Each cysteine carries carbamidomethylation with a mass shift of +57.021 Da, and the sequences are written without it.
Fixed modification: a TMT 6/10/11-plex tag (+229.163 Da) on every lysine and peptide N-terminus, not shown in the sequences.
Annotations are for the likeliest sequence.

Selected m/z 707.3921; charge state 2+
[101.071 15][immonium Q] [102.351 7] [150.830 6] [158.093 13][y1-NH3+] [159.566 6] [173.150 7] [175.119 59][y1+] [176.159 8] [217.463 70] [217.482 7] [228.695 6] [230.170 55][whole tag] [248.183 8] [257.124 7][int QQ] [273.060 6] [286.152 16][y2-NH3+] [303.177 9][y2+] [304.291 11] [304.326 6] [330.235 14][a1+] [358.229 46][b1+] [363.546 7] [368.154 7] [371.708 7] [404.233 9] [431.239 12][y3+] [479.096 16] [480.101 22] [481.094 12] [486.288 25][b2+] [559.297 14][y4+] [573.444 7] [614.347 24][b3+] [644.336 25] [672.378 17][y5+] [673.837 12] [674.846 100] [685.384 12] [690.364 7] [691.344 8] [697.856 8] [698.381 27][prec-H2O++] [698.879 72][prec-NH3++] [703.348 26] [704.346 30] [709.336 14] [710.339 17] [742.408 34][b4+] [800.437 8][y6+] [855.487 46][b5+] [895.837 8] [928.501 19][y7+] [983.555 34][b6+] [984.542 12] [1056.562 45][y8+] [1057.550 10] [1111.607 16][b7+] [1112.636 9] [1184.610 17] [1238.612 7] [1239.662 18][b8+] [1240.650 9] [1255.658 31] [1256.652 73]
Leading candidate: QQQQLQQQR
Assignment confidence: 0.99
Close rivals: -
Molecular formula: C55[13C]4H101N20[15N]O19
Monoisotopic mass: 1412.7687 Da
Explained intensity: 49%
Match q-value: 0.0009
Taxon: Rattus norvegicus
Residues whose order the peaks leave open: none

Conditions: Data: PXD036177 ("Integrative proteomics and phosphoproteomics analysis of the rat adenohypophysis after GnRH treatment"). This one is from Rattus norvegicus. enzyme=trypsin. Data were collected with HCD fragmentation on Q Exactive HF.